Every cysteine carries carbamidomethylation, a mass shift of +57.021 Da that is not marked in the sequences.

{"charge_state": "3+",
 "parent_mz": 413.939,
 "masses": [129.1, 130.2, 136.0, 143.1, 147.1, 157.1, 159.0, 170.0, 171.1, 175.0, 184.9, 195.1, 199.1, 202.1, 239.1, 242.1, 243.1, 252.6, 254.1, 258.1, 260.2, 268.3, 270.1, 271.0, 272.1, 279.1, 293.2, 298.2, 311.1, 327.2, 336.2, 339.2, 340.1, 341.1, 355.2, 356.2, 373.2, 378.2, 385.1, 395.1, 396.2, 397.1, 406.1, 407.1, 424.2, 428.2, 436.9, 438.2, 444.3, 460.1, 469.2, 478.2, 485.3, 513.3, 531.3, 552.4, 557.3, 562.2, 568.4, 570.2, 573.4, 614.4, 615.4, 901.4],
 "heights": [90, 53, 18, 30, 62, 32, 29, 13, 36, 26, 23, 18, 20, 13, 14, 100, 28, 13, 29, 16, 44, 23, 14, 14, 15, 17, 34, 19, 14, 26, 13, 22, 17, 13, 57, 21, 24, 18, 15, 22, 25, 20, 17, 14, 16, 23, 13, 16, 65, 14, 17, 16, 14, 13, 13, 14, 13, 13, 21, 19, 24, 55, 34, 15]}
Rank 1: LKPSSLGLALIK (secure)
PTMs: none; Molecular formula: C58H106N14O15; Theoretical neutral mass: 1238.7962 Da; Intensity explained: 31%; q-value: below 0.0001; Taxon: Trichodesmium erythraeum; Neutral mass: 1238.795 Da; Order not shown by the fragments: L1-P3
Fragment ions: 129.1 (y_1-H2O), 147.1 (y_1), 242.1 (b_2 or y_2-H2O), 260.2 (y_2), 339.2 (b_3), 373.2 (y_3), 444.3 (y_4), 485.3 (a_5), 513.3 (b_5), 557.3 (y_5), 614.4 (y_6)

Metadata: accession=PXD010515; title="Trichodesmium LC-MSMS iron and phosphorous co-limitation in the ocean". Organism(s): Trichodesmium erythraeum IMS101. Conditions of this sample: strain: IMS101. Protease used: trypsin. The experiment used Orbitrap Fusion as its mass spectrometer. MS2 resolution: low (0.5 m/z tolerance).